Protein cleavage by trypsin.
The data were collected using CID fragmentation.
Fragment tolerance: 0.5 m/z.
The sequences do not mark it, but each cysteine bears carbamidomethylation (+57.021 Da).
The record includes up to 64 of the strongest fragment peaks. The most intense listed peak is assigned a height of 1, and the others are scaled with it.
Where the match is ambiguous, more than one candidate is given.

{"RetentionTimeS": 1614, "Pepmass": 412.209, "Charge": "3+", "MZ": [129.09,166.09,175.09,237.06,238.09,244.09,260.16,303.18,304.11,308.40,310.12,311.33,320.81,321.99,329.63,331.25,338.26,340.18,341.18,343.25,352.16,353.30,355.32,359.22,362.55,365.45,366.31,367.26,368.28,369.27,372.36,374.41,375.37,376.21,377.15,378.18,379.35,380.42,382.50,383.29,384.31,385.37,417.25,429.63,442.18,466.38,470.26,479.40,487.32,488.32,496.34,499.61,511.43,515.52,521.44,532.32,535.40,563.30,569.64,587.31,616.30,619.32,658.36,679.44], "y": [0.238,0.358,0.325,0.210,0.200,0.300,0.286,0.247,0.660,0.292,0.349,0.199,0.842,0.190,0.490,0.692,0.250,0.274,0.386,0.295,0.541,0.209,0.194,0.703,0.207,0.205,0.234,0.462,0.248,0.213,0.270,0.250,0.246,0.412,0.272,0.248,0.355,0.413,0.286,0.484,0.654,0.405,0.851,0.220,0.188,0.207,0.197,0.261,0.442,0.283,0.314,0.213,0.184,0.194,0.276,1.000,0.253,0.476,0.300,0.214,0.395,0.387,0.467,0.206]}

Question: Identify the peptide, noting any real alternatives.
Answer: KMVQESDLER
Posterior probability: 99%
Alternative assignments: none found

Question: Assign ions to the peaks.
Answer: 175.09 = y1, 260.16 = b2, 304.11 = y2, 310.12 = y5++, 331.25 = a3, 341.18 = b3-H2O, 352.16 = b6++, 359.22 = b3, 417.25 = y3, 466.38 = b8++, 470.26 = b4-NH3, 487.32 = b4, 532.32 = y4, 616.30 = b5, 619.32 = y5

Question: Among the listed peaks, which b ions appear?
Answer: b2, b3, b4, b5, b6 and b8.